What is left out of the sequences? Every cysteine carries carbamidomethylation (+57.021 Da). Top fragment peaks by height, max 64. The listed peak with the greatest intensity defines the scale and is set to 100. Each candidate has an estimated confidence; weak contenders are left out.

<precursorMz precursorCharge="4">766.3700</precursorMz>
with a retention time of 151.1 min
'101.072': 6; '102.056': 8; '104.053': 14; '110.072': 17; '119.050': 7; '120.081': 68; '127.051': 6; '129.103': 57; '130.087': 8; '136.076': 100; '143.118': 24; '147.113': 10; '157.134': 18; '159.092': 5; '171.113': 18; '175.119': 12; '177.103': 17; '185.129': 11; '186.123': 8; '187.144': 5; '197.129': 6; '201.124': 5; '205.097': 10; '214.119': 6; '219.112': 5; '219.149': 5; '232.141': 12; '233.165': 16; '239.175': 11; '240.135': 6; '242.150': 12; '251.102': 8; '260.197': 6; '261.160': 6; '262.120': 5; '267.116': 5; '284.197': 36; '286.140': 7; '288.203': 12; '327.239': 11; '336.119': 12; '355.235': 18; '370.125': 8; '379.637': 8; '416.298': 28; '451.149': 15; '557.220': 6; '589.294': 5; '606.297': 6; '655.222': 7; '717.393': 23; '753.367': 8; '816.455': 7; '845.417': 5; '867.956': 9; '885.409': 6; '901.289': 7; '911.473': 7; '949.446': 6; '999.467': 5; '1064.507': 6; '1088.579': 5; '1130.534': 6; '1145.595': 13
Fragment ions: 147.113 = y1, 416.298 = y3, 717.393 = y6, 816.455 = y7, 1088.579 = y10, 1145.595 = y11, 1064.507 = y19^2+, 171.113 = b2, 284.197 = b3, 355.235 = b4, 129.103 = y1-H2O, 130.087 = y1-NH3, 885.409 = y16-NH3^2+, 949.446 = y17-NH3^2+, 143.118 = a2, 327.239 = a4, 157.134 = LA-CO internal, 185.129 = LA internal, 186.123 = NV-CO internal, 214.119 = NV internal, 242.150 = ALG internal, 286.140 = LGD internal, 336.119 = GDY internal, 101.072 = imm. Q, 102.056 = imm. E, 104.053 = imm. M, 110.072 = imm. H, 136.076 = imm. Y
Top candidate: GLLALGDYMNVQCHACIGGTNVGEDIRK isolated at M+1 (toss-up, 55%); GLLALGDYMN[Deamidated]VQCHACIGGTNVGEDIRK (long shot, 25%); GLLALGDYMNVQ[Deamidated]CHACIGGTNVGEDIRK (long shot, 10%)
Protein: Eukaryotic initiation factor 4A-III (EIF4A3, P38919); Protein's organism: Homo sapiens

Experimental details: Sampled organism(s): Homo sapiens. Conditions of this sample: material: peripheral blood mononuclear cells; treatment: inflammatory stimulation plus dexamethasone; extract: nuclear proteins; method: Q Exactive LC-MS/MS. Cleaved with trypsin. Fragmentation | HCD.